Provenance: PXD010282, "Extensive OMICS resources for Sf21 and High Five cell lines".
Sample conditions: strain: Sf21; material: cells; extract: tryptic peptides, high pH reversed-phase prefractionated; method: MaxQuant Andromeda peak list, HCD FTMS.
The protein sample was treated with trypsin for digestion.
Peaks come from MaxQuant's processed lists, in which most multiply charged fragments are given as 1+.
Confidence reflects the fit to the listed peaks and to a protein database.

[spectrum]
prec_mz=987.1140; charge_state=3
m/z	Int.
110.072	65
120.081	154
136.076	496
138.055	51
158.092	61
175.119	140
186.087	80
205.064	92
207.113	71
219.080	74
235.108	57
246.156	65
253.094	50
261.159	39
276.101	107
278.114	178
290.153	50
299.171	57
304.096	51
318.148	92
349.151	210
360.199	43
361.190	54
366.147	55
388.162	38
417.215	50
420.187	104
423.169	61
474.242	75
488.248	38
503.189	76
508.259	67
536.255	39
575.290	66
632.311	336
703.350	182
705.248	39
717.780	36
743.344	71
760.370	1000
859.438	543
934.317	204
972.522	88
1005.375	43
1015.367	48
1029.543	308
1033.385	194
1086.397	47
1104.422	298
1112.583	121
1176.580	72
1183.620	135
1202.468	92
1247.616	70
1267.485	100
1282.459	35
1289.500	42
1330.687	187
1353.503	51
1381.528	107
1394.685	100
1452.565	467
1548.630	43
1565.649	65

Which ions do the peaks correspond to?
175.119 y(1)
246.156 y(2)
360.199 y(3)
474.242 y(4)
575.290 y(5)
632.311 y(6)
703.350 y(7)
760.370 y(8)
859.438 y(9)
972.522 y(10)
1029.543 y(11)
1176.580 y(12)
1247.616 y(13)
1394.685 y(14)
388.162 b(3)
503.189 b(4)
705.248 b(6)
934.317 b(8)
1033.385 b(9)
1104.422 b(10)
1267.485 b(11)
1381.528 b(12)
1452.565 b(13)
1565.649 b(14)
158.092 y(1)-NH3
743.344 y(8)-NH3
1112.583 y(12)-CH4SO
1183.620 y(13)-CH4SO
1330.687 y(14)-CH4SO
1015.367 b(9)-H2O
717.780 b(13)-H2O^2+
1548.630 b(14)-NH3
186.087 int. NA
205.064 int. M[Oxidation]G
207.113 int. AY-CO
219.080 int. AM[Oxidation]
235.108 int. AY
253.094 int. HD
261.159 int. IF
276.101 int. AM[Oxidation]G
278.114 int. YN
299.171 int. NAI
318.148 int. M[Oxidation]GL
349.151 int. AYN
366.147 int. FAM[Oxidation]
417.215 int. M[Oxidation]GLV
420.187 int. AYNA
423.169 int. FAM[Oxidation]G
110.072 immonium H
120.081 immonium F
136.076 immonium Y

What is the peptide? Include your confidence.
YSHDSDNDVAYNAIFAM[Oxidation]GLVGAGTNNAR
Assignment confidence: 99%

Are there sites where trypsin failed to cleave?
Missed cleavages: none.

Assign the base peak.
The peak at m/z 760.370 is the ion y(8), which here means the last 8 residues (GAGTNNAR), charge 1+.